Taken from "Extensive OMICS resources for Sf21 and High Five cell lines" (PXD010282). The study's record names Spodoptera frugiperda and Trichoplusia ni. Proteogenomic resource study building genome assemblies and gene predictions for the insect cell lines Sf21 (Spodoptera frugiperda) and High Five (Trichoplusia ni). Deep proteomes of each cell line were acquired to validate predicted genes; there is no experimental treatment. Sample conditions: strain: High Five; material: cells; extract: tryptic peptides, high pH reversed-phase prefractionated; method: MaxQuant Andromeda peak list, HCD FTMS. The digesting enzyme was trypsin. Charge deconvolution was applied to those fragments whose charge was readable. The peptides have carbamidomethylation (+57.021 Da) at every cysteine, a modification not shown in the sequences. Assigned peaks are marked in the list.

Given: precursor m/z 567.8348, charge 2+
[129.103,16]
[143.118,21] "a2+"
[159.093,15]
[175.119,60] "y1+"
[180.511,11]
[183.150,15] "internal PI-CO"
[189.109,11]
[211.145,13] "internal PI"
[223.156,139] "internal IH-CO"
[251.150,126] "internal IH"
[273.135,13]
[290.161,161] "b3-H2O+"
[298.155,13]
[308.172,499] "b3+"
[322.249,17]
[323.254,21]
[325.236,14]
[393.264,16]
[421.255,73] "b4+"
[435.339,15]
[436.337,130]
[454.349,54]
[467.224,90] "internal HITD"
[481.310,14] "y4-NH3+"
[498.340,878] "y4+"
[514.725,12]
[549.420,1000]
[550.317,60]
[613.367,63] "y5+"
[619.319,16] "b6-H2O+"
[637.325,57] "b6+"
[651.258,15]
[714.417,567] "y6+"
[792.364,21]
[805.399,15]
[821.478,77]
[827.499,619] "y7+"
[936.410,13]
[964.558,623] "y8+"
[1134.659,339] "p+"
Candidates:
- GIHITDPILR - 99%
Modifications: none; Calculated monoisotopic mass: 1133.6557 Da; Intensity explained: 74%; Observed mass: 1133.655 Da